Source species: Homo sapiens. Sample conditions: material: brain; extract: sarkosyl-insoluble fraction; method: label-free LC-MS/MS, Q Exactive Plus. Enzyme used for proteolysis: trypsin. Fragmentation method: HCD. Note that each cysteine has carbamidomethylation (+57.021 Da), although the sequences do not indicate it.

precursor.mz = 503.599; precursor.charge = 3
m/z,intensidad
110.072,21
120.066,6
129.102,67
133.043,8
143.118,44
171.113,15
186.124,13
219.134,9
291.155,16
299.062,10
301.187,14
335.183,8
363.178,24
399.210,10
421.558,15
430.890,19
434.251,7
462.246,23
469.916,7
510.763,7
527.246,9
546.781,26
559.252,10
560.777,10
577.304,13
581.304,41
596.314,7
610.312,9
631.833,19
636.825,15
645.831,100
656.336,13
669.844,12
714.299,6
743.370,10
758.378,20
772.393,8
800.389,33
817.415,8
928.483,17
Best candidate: AVAREESGKPGAHVT
Probability correct: 0.99
Mods: none | Molecular formula: C63H105N21O22 | Calculated mass: 1507.7743 Da | Bond coverage: 8 of 14 | Protein: Heterogeneous nuclear ribonucleoproteins A2/B1 (HNRNPA2B1, P22626) | Position in protein: 96-110 | Precursor neutral mass: 1507.775 Da
Peak assignments: 120.066 (y1 +T), 219.134 (y2 +V), 581.304 (y6), 291.155 (y6 2+), 669.844 (y13 2+), 171.113 (b2 +AV), 656.336 (b6), 743.370 (b7 +S), 800.389 (b8 +G), 928.483 (b9 +K), 577.304 (b12 2+ +PGA), 645.831 (b13 2+ +H), 636.825 (b13-H2O 2+), 143.118 (a2), 772.393 (a8), 186.124 (GK internal), 363.178 (PGAH internal), 462.246 (PGAHV internal), 110.072 (Imm-H)